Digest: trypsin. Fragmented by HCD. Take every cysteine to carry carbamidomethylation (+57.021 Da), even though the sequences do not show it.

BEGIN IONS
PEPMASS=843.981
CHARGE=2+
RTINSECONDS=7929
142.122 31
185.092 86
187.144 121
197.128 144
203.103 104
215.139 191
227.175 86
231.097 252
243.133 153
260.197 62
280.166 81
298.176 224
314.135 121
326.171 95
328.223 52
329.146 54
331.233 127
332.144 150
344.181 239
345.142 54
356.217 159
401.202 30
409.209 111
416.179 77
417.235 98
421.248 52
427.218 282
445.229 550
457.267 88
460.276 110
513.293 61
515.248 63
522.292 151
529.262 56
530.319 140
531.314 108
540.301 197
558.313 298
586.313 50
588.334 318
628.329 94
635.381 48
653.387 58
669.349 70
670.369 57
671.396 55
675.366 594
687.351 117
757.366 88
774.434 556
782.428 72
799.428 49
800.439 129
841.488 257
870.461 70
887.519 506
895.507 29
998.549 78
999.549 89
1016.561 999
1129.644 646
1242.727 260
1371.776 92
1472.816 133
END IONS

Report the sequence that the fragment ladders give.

Precursor (2+) at m/z 843.981: neutral mass 1685.947 Da.

We read the y series from the C-terminus, starting from water plus a proton (19.018):
y2 260.197: +241.179 = possibly K + L/I
y3 331.233: +71.036 = A
y4 460.276: +129.043 = E
y5 531.314: +71.038 = A
y6 588.334: +57.020 = G
y7 675.366: +87.032 = S
y8 774.434: +99.068 = V
y9 887.519: +113.085 = L/I
y10 1016.561: +129.042 = E
y11 1129.644: +113.083 = L/I
y12 1242.727: +113.083 = L/I
y13 1371.776: +129.049 = E
y14 1472.816: +101.040 = T
MH+ - last y ion: 214.14 = possibly L/I + T

Start at 1.007 (a proton) and follow the b series from the N-terminus:
b2 215.139: +214.132 = possibly L/I + T
b4 445.229: +230.090 = possibly E + T, or M + V
b5 558.313: +113.084 = L/I
b6 671.396: +113.083 = L/I
b7 800.439: +129.043 = E

What the steps support is <214.132>TELLELVSGAEA<241.179>; they leave the rest open. L is written for L/I.

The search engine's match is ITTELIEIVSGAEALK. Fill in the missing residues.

Gap 214.132 -> IT (214.132)
Gap 241.179 -> LK (241.179)
The peptide's calculated mass is 1685.945 Da.

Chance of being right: 99%
Assigned peaks:
- 260.20: y(2)
- 331.23: y(3)
- 460.28: y(4)
- 531.31: y(5)
- 588.33: y(6)
- 675.37: y(7)
- 774.43: y(8)
- 887.52: y(9)
- 1016.56: y(10)
- 1129.64: y(11)
- 1242.73: y(12)
- 1371.78: y(13)
- 1472.82: y(14)
- 215.14: b(2)
- 445.23: b(4)
- 558.31: b(5)
- 671.40: b(6)
- 800.44: b(7)
- 998.55: y(10)-18
- 197.13: b(2)-18
- 298.18: b(3)-18
- 427.22: b(4)-18
- 540.30: b(5)-18
- 653.39: b(6)-18
- 782.43: b(7)-18
- 895.51: b(8)-18
- 187.14: a(2)
- 417.24: a(4)
- 530.32: a(5)
- 185.09: internal TT-18
- 203.10: internal TT
- 227.18: internal LI
- 231.10: internal TE
- 243.13: internal EL
- 314.14: internal TTE-18
- 326.17: internal TEL-18
- 329.15: internal GAEA
- 332.14: internal TTE
- 344.18: internal TEL
- 345.14: internal SGAE
- 356.22: internal ELI
- 457.27: internal TELI
- 999.55: y(10)-18 M+1